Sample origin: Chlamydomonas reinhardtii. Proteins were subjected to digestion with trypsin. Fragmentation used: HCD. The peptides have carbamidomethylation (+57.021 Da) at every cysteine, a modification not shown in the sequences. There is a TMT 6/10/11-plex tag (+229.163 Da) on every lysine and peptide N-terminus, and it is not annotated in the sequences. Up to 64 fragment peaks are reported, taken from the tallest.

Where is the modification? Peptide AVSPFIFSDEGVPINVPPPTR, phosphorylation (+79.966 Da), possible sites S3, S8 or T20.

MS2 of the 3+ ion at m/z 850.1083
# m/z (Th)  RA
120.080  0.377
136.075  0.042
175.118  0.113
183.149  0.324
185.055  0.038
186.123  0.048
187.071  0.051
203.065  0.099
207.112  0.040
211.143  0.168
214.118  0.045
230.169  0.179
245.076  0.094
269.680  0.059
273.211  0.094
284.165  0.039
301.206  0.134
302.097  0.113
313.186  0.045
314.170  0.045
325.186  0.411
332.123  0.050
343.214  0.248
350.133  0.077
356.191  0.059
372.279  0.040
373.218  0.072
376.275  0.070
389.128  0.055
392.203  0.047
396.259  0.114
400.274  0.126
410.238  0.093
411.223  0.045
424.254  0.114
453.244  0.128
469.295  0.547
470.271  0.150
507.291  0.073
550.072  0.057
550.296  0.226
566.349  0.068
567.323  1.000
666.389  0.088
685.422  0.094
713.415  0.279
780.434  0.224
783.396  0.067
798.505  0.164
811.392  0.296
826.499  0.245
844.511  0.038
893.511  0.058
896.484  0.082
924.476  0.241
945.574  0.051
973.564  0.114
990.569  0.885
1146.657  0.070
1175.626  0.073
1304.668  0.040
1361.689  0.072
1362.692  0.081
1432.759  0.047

It sits on S3: AVS(ph)PFIFSDEGVPINVPPPTR. Placement on S3 fits b5 at 811.392 and b6 at 924.476; placement on S8 does not. It is S3, and not T20, that fits y5 at 567.323, b5 at 811.392 and y9 at 990.569.

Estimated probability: 99%
Annotation:
* 120.08 = immonium F
* 175.12 = y1
* 183.15 = internal PI-CO
* 185.06 = internal SD-H2O
* 186.12 = internal NV-CO
* 187.07 = internal EG
* 203.07 = internal SD
* 211.14 = internal PI
* 214.12 = internal NV
* 230.17 = tag ion
* 245.08 = internal DE
* 273.21 = a1
* 284.17 = y5²⁺
* 301.21 = b1
* 302.10 = internal DEG
* 325.19 = y6-NH3²⁺
* 332.12 = internal FSD-H2O
* 350.13 = internal FSD
* 356.19 = y3-NH3
* 372.28 = a2
* 373.22 = y3
* 389.13 = internal SDEG
* 400.27 = b2
* 424.25 = internal VPIN
* 453.24 = y4-NH3
* 469.30 = b3-H3PO4
* 470.27 = y4
* 550.30 = y5-NH3
* 566.35 = b4-H3PO4
* 567.32 = y5
* 666.39 = y6
* 713.42 = b5-H3PO4
* 780.43 = y7
* 783.40 = a5
* 811.39 = b5
* 826.50 = b6-H3PO4
* 893.51 = y8
* 896.48 = a6
* 924.48 = b6
* 973.56 = b7-H3PO4
* 990.57 = y9
* 1146.66 = y11
* 1175.63 = b9-H3PO4
* 1304.67 = b10-H3PO4
* 1361.69 = b11-H3PO4
* 1362.69 = b11-H3PO4 M+1